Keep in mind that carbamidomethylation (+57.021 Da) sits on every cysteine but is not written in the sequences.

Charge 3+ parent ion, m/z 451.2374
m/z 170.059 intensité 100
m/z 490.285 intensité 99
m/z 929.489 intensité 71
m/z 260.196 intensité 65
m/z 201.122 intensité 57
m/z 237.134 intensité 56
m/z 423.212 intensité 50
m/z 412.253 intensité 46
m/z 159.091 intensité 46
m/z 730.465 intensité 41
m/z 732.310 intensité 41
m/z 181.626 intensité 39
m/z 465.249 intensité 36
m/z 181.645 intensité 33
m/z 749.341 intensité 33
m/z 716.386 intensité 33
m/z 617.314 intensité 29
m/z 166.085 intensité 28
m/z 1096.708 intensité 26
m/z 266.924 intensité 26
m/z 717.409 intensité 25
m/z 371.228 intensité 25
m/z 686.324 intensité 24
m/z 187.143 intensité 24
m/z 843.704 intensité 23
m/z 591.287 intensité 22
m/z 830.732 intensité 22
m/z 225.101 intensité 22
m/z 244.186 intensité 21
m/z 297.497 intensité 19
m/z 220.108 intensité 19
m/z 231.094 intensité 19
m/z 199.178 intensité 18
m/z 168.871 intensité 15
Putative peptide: WVHPDNITELK
Certainty: confident, 99%
Formula: C62H94N16O18
Monoisotopic mass: 1350.6932 Da
Precursor error: -2.1 ppm
Matched intensity: 42%
Bond coverage: 4 of 10
Taxon: Saccharomyces cerevisiae
Cleavage: one end was not made by the enzyme
What each peak is:
260.196,y2+
490.285,y4+
717.409,y6+
929.489,y8+
465.249,y8++
423.212,b3+
371.228,y3-H2O+
237.134,y4-NH3++
732.310,b6-NH3+
231.094,internal TE
159.091,Imm-W

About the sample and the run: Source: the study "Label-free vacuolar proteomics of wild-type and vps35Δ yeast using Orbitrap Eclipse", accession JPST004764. Sample source (organism): Saccharomyces cerevisiae. The proteins had been digested by trypsin. Measured on Orbitrap Eclipse (HCD).